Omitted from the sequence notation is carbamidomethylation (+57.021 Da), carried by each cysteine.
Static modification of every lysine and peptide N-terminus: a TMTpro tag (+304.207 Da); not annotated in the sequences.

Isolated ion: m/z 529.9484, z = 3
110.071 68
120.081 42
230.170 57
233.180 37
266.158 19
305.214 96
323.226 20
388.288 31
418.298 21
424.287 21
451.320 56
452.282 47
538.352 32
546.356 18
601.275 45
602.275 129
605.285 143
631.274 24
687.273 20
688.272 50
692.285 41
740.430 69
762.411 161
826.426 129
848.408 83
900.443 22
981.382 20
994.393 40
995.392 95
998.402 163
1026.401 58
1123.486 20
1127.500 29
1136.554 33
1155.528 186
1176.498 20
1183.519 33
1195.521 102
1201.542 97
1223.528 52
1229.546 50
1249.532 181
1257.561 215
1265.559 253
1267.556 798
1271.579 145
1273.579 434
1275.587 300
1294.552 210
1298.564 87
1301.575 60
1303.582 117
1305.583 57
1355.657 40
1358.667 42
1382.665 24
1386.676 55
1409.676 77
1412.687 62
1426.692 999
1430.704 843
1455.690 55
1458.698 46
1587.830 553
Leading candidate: FTTGDAMSK with a sodium ion in place of a proton (+21.982 Da); the site is not settled (low)
Observed mass: 1586.823 Da
Assignments:
120.081  imm F
305.214  whole tag
424.287  a1
451.320  y1
452.282  b1
538.352  y2
740.430  y4
848.408  b5
1136.554  y8
1587.830  precursor

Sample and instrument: Sample: Rattus norvegicus. Conditions of this sample: material: hippocampus; time: aged (70 weeks old at start); tmt mix: ethanol gavage and water gavage rats; fraction: 8. Protease used: trypsin. The spectra were recorded on Q Exactive HF.